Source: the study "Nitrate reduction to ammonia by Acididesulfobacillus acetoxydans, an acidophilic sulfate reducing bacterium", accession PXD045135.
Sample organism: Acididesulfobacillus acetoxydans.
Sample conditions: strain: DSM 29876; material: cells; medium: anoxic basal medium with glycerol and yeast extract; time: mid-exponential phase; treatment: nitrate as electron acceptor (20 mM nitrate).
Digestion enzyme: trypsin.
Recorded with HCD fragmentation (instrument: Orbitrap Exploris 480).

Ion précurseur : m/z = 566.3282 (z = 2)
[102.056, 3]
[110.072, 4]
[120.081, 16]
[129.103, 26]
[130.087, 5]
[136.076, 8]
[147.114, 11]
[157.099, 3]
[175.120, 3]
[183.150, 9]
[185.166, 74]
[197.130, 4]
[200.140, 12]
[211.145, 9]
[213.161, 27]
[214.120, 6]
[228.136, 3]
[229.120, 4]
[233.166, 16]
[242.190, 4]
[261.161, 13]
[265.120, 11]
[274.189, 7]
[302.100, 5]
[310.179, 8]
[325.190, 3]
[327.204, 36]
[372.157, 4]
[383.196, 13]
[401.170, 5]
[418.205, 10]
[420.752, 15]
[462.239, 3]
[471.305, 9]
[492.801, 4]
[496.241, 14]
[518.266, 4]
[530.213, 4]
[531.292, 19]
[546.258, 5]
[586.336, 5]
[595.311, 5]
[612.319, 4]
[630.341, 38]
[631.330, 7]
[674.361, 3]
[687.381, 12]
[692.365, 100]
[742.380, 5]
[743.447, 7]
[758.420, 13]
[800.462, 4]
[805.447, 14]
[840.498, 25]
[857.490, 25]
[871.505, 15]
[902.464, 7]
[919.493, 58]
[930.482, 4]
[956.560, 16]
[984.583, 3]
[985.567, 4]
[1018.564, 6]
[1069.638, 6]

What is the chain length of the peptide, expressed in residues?
10 residues in total.

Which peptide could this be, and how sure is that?
LVNLPVGEYK, very strong

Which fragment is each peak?
  102.056 immonium E
  129.103 y1-H2O
  130.087 y1-NH3
  136.076 immonium Y
  147.114 y1
  157.099 int VG
  183.150 int LP-CO
  185.166 a2
  197.130 int PV
  200.140 int NL-CO
  211.145 int LP
  213.161 b2
  214.120 int VN
  228.136 int NL
  310.179 y2
  325.190 int NLP
  327.204 b3
  383.196 int PVGE
  496.241 y4
  546.258 int PVGEY
  595.311 y5
  674.361 y6-H2O
  692.365 y6
  805.447 y7
  902.464 y8-NH3
  919.493 y8
  1018.564 y9
Likely interfering peptide: EYPLVIGGER/2 at m/z 566.81, with y1 175.120, y4 418.205, y5 531.292, y7 743.447, y8 840.498